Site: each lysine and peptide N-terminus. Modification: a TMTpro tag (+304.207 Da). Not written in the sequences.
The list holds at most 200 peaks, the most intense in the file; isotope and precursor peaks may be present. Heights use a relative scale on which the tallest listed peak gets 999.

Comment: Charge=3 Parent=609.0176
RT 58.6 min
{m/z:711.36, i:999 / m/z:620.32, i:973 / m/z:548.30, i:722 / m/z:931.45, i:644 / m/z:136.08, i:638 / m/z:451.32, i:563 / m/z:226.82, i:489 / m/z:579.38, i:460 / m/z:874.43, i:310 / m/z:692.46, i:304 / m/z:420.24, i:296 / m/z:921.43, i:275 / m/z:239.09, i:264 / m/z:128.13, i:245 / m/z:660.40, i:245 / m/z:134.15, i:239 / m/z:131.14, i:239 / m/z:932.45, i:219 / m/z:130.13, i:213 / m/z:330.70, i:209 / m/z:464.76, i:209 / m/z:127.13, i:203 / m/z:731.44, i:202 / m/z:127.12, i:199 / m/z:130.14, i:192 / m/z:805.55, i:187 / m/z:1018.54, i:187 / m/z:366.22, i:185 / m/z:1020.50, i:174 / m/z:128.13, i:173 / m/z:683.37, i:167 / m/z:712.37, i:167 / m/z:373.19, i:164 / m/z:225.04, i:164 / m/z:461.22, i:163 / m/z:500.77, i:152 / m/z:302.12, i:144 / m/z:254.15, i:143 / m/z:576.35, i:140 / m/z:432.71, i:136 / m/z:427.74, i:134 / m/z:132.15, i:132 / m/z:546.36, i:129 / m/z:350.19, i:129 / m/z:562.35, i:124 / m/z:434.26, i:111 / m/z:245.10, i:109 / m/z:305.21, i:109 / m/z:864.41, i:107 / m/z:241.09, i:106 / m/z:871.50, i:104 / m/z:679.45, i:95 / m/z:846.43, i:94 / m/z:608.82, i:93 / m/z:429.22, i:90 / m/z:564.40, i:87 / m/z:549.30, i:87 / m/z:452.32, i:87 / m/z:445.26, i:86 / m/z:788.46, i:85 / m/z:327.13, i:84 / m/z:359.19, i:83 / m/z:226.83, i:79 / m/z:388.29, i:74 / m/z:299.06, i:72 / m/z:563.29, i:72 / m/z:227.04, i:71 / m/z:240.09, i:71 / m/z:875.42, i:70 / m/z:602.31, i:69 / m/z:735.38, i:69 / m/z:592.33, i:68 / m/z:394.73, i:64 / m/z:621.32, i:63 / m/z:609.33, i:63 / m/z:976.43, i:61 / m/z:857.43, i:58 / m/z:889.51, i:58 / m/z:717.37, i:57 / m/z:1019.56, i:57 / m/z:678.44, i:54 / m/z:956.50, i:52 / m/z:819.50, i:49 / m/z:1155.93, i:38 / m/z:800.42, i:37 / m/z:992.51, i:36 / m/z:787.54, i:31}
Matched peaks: 451.32 y1 +K; 579.38 y2 +Q; 692.46 y3 +I; 805.55 y4 +I; 434.26 b1 +E; 620.32 b3 +GE; 717.37 b4 +P; 864.41 b5 +M[Oxidation]; 921.43 b6 +G; 1020.50 b7 +V; 562.35 y2-NH3; 787.54 y4-H2O; 602.31 b3-H2O; 857.43 b6-CH4SO; 956.50 b7-CH4SO; 592.33 a3; 992.51 a7; 302.12 internal PM[Oxidation]G; 305.21 whole tag; 127.12 reporter ion; 127.13 reporter ion; 128.13 reporter ion; 128.13 reporter ion; 130.13 reporter ion; 130.14 reporter ion; 131.14 reporter ion; 132.15 reporter ion; 134.15 reporter ion; 452.32 y1 isotope; 621.32 b3 isotope
Best candidate: EGEPM[Oxidation]GVIIQK
Confidence in the match: 99%
Runners-up: none
PTMs: oxidation on M5 | Calculated mass: 1824.0312 Da | Precursor mass error: -0.1 ppm | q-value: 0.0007 | Measured neutral mass: 1824.031 Da | Residues whose order the peaks leave open: G2-E3

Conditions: Protease for the digest: trypsin. Acquired on Orbitrap Fusion Lumos.